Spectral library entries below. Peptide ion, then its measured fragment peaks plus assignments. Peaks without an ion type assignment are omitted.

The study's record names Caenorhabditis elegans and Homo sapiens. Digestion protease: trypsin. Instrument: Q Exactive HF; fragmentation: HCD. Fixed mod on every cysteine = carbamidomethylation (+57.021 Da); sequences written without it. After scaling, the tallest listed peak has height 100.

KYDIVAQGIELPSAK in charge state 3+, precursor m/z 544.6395
• 129.102 → 29 = y1-H2O;
• 130.086 → 11 = y1-NH3;
• 136.076 → 100 = Y immonium;
• 147.113 → 27 = y1;
• 201.123 → 11 = y2-NH3;
• 300.155 → 11 = int. GIE;
• 402.234 → 77 = y4;
• 515.321 → 13 = y5;
• 520.271 → 22 = b4;
• 619.349 → 23 = b5;
• 626.352 → 11 = y6-H2O;
• 644.361 → 27 = y6;
• 690.379 → 12 = b6;
• 814.477 → 20 = y8
Estimated confidence: 99%

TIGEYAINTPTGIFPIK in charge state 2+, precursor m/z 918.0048
• 129.102 → 7 = y1-H2O;
• 130.086 → 7 = y1-NH3;
• 136.076 → 42 = Y immonium;
• 147.113 → 17 = y1;
• 183.150 → 12 = int. PI-CO;
• 187.072 → 14 = int. GE;
• 187.144 → 100 = a2;
• 211.144 → 8 = int. PI;
• 215.139 → 39 = b2;
• 235.108 → 10 = int. YA;
• 272.160 → 22 = b3;
• 293.113 → 7 = int. EY;
• 300.156 → 10 = int. IGE;
• 350.135 → 30 = int. GEY;
• 357.250 → 54 = y3;
• 369.215 → 10 = int. PTGI;
• 373.209 → 6 = a4;
• 383.192 → 9 = b4-H2O;
• 401.203 → 13 = b4;
• 421.172 → 21 = int. GEYA;
• 504.320 → 43 = y4;
• 516.285 → 12 = int. PTGIF;
• 546.257 → 7 = b5-H2O;
• 617.295 → 16 = b6-H2O;
• 674.427 → 9 = y6;
• 872.526 → 39 = y8;
• 973.574 → 15 = y9;
• 1070.589 → 7 = y10-NH3;
• 1087.617 → 32 = y10;
• 1200.698 → 20 = y11;
• 1271.738 → 17 = y12;
• 1434.802 → 9 = y13;
• 1620.863 → 7 = y15
Estimated confidence: 99%

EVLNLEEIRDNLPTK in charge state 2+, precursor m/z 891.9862
• 129.103 → 20 = y1-H2O;
• 130.087 → 19 = y1-NH3;
• 147.113 → 38 = y1;
• 171.113 → 12 = int. PT-CO;
• 183.150 → 16 = int. LP-CO;
• 199.108 → 17 = int. PT;
• 201.124 → 66 = a2;
• 211.108 → 13 = b2-H2O;
• 211.144 → 11 = int. LP;
• 228.134 → 27 = int. LN;
• 229.118 → 62 = b2;
• 248.161 → 22 = y2;
• 327.203 → 15 = y3-H2O;
• 345.213 → 100 = y3;
• 456.248 → 10 = b4;
• 721.383 → 10 = y12^2;
• 777.928 → 18 = y13^2;
• 843.476 → 12 = y7;
• 882.981 → 14 = parent-H2O^2;
• 956.555 → 10 = y8;
• 1085.596 → 13 = y9;
• 1211.623 → 16 = b10;
• 1214.639 → 26 = y10;
• 1325.677 → 16 = b11;
• 1327.725 → 13 = y11;
• 1410.758 → 32 = a12;
• 1438.763 → 37 = b12;
• 1441.773 → 23 = y12
Estimated confidence: 99%

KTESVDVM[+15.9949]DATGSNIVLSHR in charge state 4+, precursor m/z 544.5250
• 175.120 → 48 = y1;
• 312.175 → 17 = y2;
• 399.210 → 57 = y3;
• 512.296 → 98 = y4;
• 542.293 → 17 = y10^2;
• 611.363 → 100 = y5;
• 626.322 → 20 = y12-H2O^2;
• 660.317 → 75 = b6;
• 759.388 → 43 = b7;
• 838.481 → 18 = y7;
• 982.538 → 28 = y9
Estimated confidence: 99%

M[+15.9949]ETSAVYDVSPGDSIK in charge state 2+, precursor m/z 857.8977
• 129.103 → 28 = y1-H2O;
• 130.087 → 17 = y1-NH3;
• 136.075 → 29 = Y immonium;
• 147.113 → 35 = y1;
• 185.092 → 15 = int. SP;
• 201.123 → 20 = int. SI;
• 213.088 → 20 = b2-CH4SO;
• 249.092 → 29 = a2;
• 259.076 → 27 = b2-H2O;
• 270.109 → 17 = int. PGD;
• 277.085 → 77 = b2;
• 347.228 → 11 = y3;
• 357.141 → 19 = int. SPGD;
• 360.122 → 12 = b3-H2O;
• 378.129 → 35 = b3;
• 518.190 → 29 = b5-H2O;
• 536.205 → 12 = b5;
• 598.313 → 11 = y6-H2O;
• 616.331 → 100 = y6;
• 703.364 → 67 = y7;
• 802.434 → 32 = y8;
• 917.457 → 39 = y9;
• 1080.524 → 84 = y10;
• 1179.583 → 32 = y11;
• 1250.618 → 19 = y12;
• 1337.640 → 20 = y13;
• 1438.696 → 13 = y14
Estimated confidence: 99%